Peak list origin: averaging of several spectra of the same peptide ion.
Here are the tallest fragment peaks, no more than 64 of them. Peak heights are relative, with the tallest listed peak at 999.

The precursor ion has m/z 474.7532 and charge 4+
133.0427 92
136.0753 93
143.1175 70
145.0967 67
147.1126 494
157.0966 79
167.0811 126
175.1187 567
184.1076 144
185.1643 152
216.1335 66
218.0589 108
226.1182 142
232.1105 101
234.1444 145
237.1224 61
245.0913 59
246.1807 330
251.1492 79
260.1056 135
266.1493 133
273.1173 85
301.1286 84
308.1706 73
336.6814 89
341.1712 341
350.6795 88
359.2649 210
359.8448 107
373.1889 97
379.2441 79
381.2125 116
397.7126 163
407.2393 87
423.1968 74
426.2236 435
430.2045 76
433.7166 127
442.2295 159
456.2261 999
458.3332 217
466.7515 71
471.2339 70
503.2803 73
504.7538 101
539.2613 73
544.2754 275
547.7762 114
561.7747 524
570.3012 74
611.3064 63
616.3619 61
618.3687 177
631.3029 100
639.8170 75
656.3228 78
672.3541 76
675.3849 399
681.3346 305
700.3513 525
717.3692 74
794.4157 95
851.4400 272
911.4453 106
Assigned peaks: y1 +K = 147.1126; y2 +V = 246.1807; y3 +I = 359.2649; y4 +V = 458.3332; y5 +C(cam) = 618.3687; y6 +G = 675.3849; b6 = 700.3513; b6(2+) = 350.6795; b8 +PN = 911.4453; b8(2+) = 456.2261; b9(2+) +P = 504.7538; b10(2+) +N = 561.7747; b11(2+) +V = 611.3064; b12(2+) +G = 639.8170; b12-NH3(2+) = 631.3029; a6 = 672.3541; int. VG = 157.0966; int. GC(cam) = 218.0589; int. C(cam)V-CO = 232.1105; int. C(cam)V = 260.1056; int. C(cam)VI = 373.1889; int. PNPN = 423.1968; int. GC(cam)VI = 430.2045; Imm-C(cam) = 133.0427
Likeliest peptide: GRFTTHPNPNVGC(cam)VIVK
Confidence in the match: 0.99
PTMs: carbamidomethylation on C13
Molecular formula: C83H134N26O23S
Matched intensity: 49%
Bond coverage: 10 of 16
Organism: Escherichia coli
Residues the ladder does not order: G1-H6, P7-N8

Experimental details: Source organism: Escherichia coli. Fragmentation was carried out by HCD.